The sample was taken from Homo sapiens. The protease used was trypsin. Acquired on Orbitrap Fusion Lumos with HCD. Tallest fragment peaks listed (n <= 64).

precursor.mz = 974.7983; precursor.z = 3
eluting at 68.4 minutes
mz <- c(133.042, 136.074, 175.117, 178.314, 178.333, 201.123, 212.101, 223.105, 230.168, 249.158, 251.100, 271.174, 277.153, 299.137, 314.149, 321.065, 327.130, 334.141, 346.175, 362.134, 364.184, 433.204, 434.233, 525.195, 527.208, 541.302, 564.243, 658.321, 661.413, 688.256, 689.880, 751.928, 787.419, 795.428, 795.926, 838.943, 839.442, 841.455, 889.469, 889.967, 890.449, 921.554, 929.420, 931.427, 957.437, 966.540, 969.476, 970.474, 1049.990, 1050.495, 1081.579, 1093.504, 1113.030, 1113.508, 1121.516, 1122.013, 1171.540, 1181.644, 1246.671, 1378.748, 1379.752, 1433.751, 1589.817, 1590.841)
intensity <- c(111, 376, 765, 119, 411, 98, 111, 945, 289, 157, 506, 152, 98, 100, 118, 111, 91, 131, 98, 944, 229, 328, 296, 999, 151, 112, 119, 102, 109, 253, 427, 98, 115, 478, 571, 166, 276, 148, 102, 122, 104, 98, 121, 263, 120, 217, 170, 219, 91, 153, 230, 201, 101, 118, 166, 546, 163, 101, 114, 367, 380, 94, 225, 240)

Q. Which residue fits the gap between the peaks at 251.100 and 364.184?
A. The gap equals 113.084 and corresponds to leucine or isoleucine (L/I), which has a residue mass of 113.084.

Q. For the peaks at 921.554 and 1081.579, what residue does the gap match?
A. Difference 160.025, in line with cysteine (C) with carbamidomethylation (residue mass 160.031).

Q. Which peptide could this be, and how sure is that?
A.
- SYLSMVGSC[Carbamidomethyl]C[Carbamidomethyl]TSPNPTVC[Carbamidomethyl]FLK[TMT6plex]ER (99%)

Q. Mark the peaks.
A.
223.105  a2
175.117  y1
795.926  y11^2 isotope
251.100  b2
795.428  y11^2
689.880  y9^2
1379.752  y9 isotope
136.074  imm(Y)
1378.748  y9
433.204  b4-H2O
230.168  whole tag
839.442  y12^2 isotope
1081.579  y6
364.184  b3
969.476  y14^2
838.943  y12^2
1121.516  y17^2
889.967  y13^2 isotope
564.243  b5-H2O
541.302  y6^2
133.042  imm(C(cam))
661.413  y3
889.469  y13^2
346.175  b3-H2O
921.554  y5

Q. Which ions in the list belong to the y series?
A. y1, y3, y5, y6, y9, y11, y12, y13, y14 and y17.

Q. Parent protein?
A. Vitamin D-binding protein (GC, Q3MHN5, Bos taurus), residues 181 to 203.

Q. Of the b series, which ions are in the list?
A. b2 and b3.